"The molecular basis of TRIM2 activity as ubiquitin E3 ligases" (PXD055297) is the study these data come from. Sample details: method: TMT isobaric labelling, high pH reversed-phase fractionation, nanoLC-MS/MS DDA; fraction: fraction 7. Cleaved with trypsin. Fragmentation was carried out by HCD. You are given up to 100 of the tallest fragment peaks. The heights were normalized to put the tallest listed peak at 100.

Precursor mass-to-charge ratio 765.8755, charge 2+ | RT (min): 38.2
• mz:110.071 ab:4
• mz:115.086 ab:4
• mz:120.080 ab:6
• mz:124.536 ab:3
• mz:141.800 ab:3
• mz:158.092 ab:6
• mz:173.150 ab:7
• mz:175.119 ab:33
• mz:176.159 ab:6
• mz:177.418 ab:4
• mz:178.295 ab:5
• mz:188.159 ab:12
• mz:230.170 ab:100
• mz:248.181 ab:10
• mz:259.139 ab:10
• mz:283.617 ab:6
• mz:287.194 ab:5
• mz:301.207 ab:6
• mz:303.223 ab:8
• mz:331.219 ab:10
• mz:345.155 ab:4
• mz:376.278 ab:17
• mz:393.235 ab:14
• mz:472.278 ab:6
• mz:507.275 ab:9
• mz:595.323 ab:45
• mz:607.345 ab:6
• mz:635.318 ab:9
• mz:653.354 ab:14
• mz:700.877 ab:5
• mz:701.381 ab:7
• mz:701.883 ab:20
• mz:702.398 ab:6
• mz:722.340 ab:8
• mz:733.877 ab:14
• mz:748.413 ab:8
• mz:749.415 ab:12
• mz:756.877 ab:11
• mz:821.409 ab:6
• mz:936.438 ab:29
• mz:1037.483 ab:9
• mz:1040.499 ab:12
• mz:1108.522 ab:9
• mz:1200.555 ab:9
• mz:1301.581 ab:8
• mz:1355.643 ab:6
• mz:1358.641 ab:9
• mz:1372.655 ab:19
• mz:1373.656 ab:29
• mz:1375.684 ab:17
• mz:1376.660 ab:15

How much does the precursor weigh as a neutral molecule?
Taking the proton mass 1.00728 off the m/z and then multiplying by 2 gives 1529.736 Da.

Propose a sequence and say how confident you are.
(+229.16)-TC(+57.02)GSSVDTAFTR, 0.99

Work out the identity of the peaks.
120.080 imm. F, 158.092 y1-NH3, 175.119 y1, 230.170 whole tag, 259.139 y2-NH3, 303.223 a1, 331.219 b1, 595.323 y5, 722.340 b5, 756.877 prec-H2O 2+, 821.409 b6, 936.438 b7, 1037.483 b8, 1040.499 y10, 1108.522 b9

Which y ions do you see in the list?
y1, y5 and y10.

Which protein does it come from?
Pantetheinase (Vnn1, Q9Z0K8, Mus musculus), residues 411 to 422.

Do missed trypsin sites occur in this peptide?
No, none.